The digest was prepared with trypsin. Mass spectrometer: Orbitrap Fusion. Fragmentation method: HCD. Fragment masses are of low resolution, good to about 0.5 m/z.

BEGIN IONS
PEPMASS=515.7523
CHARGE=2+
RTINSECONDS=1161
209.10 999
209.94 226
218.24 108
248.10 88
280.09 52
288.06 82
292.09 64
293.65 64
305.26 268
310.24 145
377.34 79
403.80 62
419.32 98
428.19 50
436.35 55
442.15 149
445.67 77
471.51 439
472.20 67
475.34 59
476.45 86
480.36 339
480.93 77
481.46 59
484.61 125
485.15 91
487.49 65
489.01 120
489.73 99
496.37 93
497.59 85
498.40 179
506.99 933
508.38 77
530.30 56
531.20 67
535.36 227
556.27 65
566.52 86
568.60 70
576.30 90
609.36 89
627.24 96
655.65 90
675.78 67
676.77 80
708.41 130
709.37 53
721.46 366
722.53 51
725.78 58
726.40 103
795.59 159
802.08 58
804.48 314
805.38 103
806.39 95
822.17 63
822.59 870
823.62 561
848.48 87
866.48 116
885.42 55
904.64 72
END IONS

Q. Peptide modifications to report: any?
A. No modification to report.

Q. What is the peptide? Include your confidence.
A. AHTGEMVSAK
Chance of being right: 99%

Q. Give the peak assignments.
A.
- b(2)+, 209.10
- y(2)+, 218.24
- y(3)+, 305.26
- b(3)+, 310.24
- y(9)++, 480.36
- b(5)+, 496.37
- precursor-H2O++, 506.99
- y(5)+, 535.36
- b(6)-H2O+, 609.36
- b(6)+, 627.24
- b(7)-H2O+, 708.41
- b(7)-H2O+ isotope, 709.37
- y(7)+, 721.46
- y(7)+ isotope, 722.53
- b(7)+, 726.40
- y(8)+, 822.59
- y(8)+ isotope, 823.62
- b(9)-H2O+, 866.48

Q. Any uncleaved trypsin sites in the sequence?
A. There are none.

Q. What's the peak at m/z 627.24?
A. The peak at m/z 627.24 is the ion b(6)+, which here means the first 6 residues (AHTGEM), charge 1+.